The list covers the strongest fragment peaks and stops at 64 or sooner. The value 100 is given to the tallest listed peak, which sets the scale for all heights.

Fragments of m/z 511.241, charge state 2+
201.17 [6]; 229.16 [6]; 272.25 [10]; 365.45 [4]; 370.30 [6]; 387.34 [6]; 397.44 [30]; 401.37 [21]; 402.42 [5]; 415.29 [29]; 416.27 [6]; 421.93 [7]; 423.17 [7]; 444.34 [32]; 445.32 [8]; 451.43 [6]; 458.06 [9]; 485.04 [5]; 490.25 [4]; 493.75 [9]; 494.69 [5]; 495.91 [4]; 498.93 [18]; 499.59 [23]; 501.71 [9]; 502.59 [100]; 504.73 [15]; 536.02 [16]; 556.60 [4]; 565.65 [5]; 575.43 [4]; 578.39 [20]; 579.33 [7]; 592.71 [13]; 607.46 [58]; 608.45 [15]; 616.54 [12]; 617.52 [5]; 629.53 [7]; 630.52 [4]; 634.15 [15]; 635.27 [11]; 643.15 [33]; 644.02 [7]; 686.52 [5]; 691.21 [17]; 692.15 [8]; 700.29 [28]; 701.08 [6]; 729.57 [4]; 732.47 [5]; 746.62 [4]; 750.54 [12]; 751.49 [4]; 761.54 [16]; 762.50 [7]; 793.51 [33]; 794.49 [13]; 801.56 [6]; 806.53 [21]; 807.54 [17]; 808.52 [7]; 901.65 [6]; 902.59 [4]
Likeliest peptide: DLWYGPDR 95%
Molecular formula: C47H64N12O14; Intensity explained: 45%; Bonds covered: 4 of 7; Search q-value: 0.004; Specificity: one end was not made by the enzyme; Residues the ladder does not order: D1-L2, G5-P6, D7-R8
Peak identities: {"201.17": "a2", "229.16": "b2", "272.25": "y2-H2O", "370.30": "y3-NH3", "397.44": "y6²⁺", "415.29": "b3", "416.27": "b3 13C", "444.34": "y4", "445.32": "y4 13C", "502.59": "parent-H2O²⁺", "578.39": "b4", "579.33": "b4 13C", "607.46": "y5", "608.45": "y5 13C", "732.47": "b6", "793.51": "y6", "794.49": "y6 13C"}

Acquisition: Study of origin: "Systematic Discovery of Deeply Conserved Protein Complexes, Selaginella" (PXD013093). The analysed material came from Selaginella moellendorffii. Experimental condition: run type: fraction series; material: green tissue; extract: native protein extract, size exclusion chromatography; fraction: SEC fraction 26. Enzymatic digestion was performed using trypsin. Mass spectrometer: Orbitrap Fusion Lumos. Fragment masses are of low resolution, good to about 0.5 m/z.